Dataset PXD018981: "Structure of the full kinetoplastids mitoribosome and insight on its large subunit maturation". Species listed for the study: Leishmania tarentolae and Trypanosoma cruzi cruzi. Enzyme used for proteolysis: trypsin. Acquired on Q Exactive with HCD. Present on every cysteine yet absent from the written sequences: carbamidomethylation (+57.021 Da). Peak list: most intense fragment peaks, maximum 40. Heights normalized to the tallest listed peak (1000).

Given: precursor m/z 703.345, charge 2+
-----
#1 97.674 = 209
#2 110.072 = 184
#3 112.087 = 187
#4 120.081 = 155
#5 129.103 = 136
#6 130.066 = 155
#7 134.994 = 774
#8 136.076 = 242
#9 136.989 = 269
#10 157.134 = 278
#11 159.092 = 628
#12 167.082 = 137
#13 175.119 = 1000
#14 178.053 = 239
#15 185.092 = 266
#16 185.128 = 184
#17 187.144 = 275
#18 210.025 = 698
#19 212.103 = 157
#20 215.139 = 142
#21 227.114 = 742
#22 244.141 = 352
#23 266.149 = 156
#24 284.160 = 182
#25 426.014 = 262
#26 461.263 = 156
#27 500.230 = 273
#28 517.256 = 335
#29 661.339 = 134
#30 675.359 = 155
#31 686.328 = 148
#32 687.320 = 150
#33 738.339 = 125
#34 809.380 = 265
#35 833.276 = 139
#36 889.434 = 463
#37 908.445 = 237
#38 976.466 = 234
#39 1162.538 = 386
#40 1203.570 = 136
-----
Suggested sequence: SRWSSVWPNMR, 0.99
Monoisotopic mass: 1404.6721 Da
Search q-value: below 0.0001
Species: Leishmania tarentolae
Explained peaks: 112.087: Imm-R-NH3, 159.092: Imm-W, 175.119: y1, 212.103: internal PN, 227.114: b2-NH3, 244.141: b2, 500.230: b4-NH3, 517.256: b4, 686.328: b6-NH3, 889.434: b7, 976.466: y8, 1162.538: y9